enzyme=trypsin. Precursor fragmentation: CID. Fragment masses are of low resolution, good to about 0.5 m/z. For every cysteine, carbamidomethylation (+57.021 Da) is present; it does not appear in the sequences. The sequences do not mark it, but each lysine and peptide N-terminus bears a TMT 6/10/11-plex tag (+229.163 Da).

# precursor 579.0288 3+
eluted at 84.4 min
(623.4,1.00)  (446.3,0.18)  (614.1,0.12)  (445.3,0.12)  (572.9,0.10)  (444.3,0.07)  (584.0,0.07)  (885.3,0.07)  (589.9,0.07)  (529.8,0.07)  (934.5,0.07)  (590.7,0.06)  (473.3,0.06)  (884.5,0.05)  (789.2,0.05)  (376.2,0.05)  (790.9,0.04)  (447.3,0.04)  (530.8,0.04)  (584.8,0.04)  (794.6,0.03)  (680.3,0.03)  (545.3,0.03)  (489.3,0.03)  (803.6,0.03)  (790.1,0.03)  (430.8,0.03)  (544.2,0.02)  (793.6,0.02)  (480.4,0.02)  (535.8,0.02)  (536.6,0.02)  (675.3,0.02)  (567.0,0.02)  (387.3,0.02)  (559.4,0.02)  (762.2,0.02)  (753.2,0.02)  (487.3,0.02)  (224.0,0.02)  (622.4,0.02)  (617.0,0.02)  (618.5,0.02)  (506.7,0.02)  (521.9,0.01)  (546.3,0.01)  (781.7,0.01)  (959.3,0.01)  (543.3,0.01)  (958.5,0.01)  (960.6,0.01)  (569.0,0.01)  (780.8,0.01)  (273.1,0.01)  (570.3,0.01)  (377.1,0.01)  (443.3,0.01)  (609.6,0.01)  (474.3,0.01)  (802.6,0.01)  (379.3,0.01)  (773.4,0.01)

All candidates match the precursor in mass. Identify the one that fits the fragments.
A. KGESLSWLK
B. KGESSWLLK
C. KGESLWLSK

A. Count the b and y ions that match: 12 for A, 10 for B and 8 for C.

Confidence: 0.99
Annotated peaks: {"y1": 376.2, "y1 isotope": 377.1, "b4^2": 430.8, "y2": 489.3, "prec-18^3": 572.9, "b7^2": 623.4, "y3": 675.3}